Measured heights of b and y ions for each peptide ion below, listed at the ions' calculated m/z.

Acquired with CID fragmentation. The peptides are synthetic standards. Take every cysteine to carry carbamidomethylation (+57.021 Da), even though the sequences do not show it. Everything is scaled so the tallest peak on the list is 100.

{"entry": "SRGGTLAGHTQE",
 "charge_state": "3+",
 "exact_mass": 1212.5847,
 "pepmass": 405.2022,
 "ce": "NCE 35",
 "masses": [148.060,230.119,244.140,276.119,286.127,286.661,321.646,322.180,350.690,358.183,377.167,378.188,419.220,457.222,459.231,469.744,485.733,514.226,533.773,571.247,572.315,642.284,643.352,700.374],
 "heights": [14,2,2,2,2,29,26,50,8,7,4,9,2,1,8,4,2,3,100,27,33,18,10,4],
 "ion": ["y1","b5(2+)","b2","y2","y5(2+)","b6(2+)","y6(2+)","b7(2+)","b8(2+)","b4","y3","y7(2+)","b9(2+)","y9(2+)","b5","b10(2+)","y10(2+)","y4","b11(2+)","y5","b6","y6","b7","b8"]}

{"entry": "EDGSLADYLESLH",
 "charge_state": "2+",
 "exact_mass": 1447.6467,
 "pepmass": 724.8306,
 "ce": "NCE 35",
 "masses": [269.161,356.193,389.130,438.709,474.227,485.235,502.214,530.769,573.251,574.285,598.320,602.796,660.309,688.278,761.383,851.342,876.410,947.447,964.426,1060.531,1093.468,1147.563,1180.500,1204.584,1293.584],
 "heights": [2,18,3,13,2,30,7,2,8,3,34,3,1,7,39,5,99,100,9,22,8,4,1,7,2],
 "ion": ["y2","y3","b4","y7(2+)","y8(2+)","y4","b5","y9(2+)","b6","y10(2+)","y5","y11(2+)","y12(2+)","b7","y6","b8","y7","y8","b9","y9","b10","y10","b11","y11","b12"]}

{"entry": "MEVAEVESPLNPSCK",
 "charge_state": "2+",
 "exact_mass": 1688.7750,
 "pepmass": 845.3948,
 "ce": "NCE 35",
 "masses": [261.090,307.143,360.159,394.175,431.196,491.228,560.238,565.779,605.271,630.300,659.307,665.819,715.353,718.355,788.349,815.408,875.382,902.440,972.434,1031.483,1085.518,1130.551,1199.561,1259.594,1296.614,1330.631,1383.646,1429.699,1543.677],
 "heights": [5,5,9,3,6,98,17,2,25,1,31,2,12,3,49,76,34,100,1,86,19,46,81,19,2,19,3,4,7],
 "ion": ["b2","y2","b3","y3","b4","y4","b5","y10(2+)","y5","y11(2+)","b6","y12(2+)","y13(2+)","y6","b7","y7","b8","y8","b9","y9","b10","y10","b11","y11","b12","y12","b13","y13","b14"]}

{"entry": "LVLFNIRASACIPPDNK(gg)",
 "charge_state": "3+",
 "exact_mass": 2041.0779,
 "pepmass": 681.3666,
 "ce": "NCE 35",
 "masses": [213.160,245.616,261.156,294.143,326.244,342.669,375.199,399.211,428.774,464.292,473.312,479.227,490.226,507.808,514.745,543.327,558.261,587.278,593.780,623.342,684.331,700.439,728.372,776.937,785.394,797.415,834.451,856.540,858.928,891.472,915.470,927.577,957.446,965.004,1014.609,1028.483,1085.647,1115.515,1186.552,1245.677,1342.653,1358.761,1455.814],
 "heights": [13,2,12,2,11,12,16,7,5,3,12,7,7,10,8,9,10,34,7,73,16,8,15,10,29,16,40,12,33,14,100,16,14,16,7,6,6,3,1,5,1,6,1],
 "ion": ["b2","y3(2+)","y1","y4(2+)","b3","y5(2+)","y2","y6(2+)","b7(2+)","b8(2+)","b4","y7(2+)","y3","b9(2+)","y8(2+)","b10(2+)","y9(2+)","y4","y10(2+)","b11(2+)","y5","b6","y12(2+)","b14(2+)","y13(2+)","y6","b15(2+)","b7","y14(2+)","b16(2+)","y15(2+)","b8","y7","y16(2+)","b9","y8","b10","y9","y10","b11","y11","b12","b13"]}

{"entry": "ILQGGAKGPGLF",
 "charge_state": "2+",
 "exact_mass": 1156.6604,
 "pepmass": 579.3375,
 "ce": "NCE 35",
 "masses": [166.086,227.175,279.170,309.684,345.203,355.234,363.219,402.224,411.745,412.255,433.245,440.256,466.253,469.277,490.266,496.798,522.795,540.314,618.361,668.409,689.398,725.430,746.420,803.441,879.505,931.500,992.589],
 "heights": [4,12,2,2,1,18,2,2,4,8,8,8,96,4,17,100,20,19,15,13,8,5,20,64,8,22,17],
 "ion": ["y1","b2","y2","y6(2+)","y7(2+)","b3","b8(2+)","y9(2+)","b9(2+)","b4","y4","b10(2+)","y10(2+)","b5","y5","b11(2+)","y11(2+)","b6","y6","b7","y7","b8","y8","y9","b10","y10","b11"]}

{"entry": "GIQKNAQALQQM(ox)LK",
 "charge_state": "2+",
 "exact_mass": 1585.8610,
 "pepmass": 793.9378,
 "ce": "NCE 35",
 "masses": [299.171,407.232,427.266,523.787,535.291,541.309,612.346,644.856,663.349,664.343,708.885,720.885,740.405,765.427,776.433,811.442,847.471,924.526,975.529,1046.566,1052.585,1160.609,1180.643,1288.704,1327.679],
 "heights": [15,10,10,10,20,20,30,50,40,15,30,10,35,10,95,10,55,35,40,60,30,100,15,15,5],
 "ion": ["b3","y3","b4","y9(2+)","y4","b5","b6","y11(2+)","y5","b12(2+)","y12(2+)","b13(2+)","b7","y13(2+)","y6","b8","y7","b9","y8","y9","b10","y10","b11","y11","b12"]}